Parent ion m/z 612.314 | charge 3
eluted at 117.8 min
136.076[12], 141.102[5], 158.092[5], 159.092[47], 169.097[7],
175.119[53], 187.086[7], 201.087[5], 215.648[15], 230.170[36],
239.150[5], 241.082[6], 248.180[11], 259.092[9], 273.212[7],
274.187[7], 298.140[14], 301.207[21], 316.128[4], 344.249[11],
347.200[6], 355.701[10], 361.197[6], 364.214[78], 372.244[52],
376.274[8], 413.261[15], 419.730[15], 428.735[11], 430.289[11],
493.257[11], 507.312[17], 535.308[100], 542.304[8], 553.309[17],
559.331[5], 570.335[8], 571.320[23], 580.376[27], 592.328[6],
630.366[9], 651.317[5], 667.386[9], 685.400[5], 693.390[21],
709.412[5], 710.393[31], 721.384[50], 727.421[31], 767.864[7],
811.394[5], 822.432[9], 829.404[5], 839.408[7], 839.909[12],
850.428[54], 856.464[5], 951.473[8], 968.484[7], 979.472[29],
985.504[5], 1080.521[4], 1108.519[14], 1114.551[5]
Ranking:
- [TMT6plex]-AAYWEEEPAEVRR, confident
Modifications: a TMT 6/10/11-plex tag on the N-terminus | Formula: C79[13C]4H124N21[15N]O25 | Calculated mass: 1833.9213 Da | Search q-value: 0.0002 | Protein match: SEC23-interacting protein (SEC23IP, Q9Y6Y8) | Location: 330-342 | Taxon: Homo sapiens | Measured neutral mass: 1833.920 Da | Order not shown by the fragments: V11-R12
Matched peaks:
175.119: y1
430.289: y3
215.648: y3++
559.331: y4
630.366: y5
727.421: y6
364.214: y6++
856.464: y7
428.735: y7++
985.504: y8
493.257: y8++
1114.551: y9
767.864: y12++
301.207: b1
372.244: b2
535.308: b3
721.384: b4
850.428: b5
979.472: b6
1108.519: b7
158.092: y1-NH3
413.261: y3-NH3
542.304: y4-NH3
709.412: y6-H2O
710.393: y6-NH3
355.701: y6-NH3++
419.730: y7-H2O++
968.484: y8-NH3
273.212: a1
344.249: a2
507.312: a3
693.390: a4
822.432: a5
951.473: a6
1080.521: a7
141.102: internal PA-CO
169.097: internal PA
201.087: internal AE
241.082: internal EE-H2O
259.092: internal EE
298.140: internal EPA
316.128: internal WE
553.309: internal PAEVR
136.076: imm. Y
159.092: imm. W
230.170: cleaved tag

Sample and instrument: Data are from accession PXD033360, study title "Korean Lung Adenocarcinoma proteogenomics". Organism: Homo sapiens. Recorded for this sample: material: lung tissue; clinical group: never-smoker lung adenocarcinoma without EGFR or ALK alteration; extract: tryptic peptides, high-pH reversed-phase fraction, global proteome; fraction: 19. Enzyme used for proteolysis: trypsin. How were the spectra acquired? On Q Exactive, using HCD.